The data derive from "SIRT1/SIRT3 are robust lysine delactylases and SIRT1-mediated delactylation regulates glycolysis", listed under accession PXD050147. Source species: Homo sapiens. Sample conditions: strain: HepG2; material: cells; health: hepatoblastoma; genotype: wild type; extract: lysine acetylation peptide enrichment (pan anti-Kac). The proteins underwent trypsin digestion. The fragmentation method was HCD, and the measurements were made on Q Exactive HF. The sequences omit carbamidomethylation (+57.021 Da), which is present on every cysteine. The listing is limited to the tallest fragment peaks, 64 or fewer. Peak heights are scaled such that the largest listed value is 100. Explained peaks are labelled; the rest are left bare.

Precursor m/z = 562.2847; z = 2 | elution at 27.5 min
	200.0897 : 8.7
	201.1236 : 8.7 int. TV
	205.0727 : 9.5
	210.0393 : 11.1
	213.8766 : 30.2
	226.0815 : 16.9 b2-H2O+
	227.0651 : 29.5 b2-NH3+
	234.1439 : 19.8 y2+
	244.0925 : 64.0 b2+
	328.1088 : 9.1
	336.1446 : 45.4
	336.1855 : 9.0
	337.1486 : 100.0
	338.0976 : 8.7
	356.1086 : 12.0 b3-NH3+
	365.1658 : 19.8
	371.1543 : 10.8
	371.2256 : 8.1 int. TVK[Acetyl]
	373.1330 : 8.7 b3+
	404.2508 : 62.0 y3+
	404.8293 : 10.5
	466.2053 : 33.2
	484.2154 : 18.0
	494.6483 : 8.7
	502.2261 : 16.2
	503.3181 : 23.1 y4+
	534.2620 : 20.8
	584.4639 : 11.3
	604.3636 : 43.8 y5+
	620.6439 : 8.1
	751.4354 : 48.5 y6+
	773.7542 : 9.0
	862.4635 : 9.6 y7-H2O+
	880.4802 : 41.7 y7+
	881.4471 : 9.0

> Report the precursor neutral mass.
1122.555 Da; that is (m/z − 1.00728) times 2.

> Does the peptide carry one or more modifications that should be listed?
Yes. Present: acetylation on K7.

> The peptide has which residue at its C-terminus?
K, lysine.

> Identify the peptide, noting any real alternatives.
DQEFTVK[Acetyl]SK
Certainty: 0.99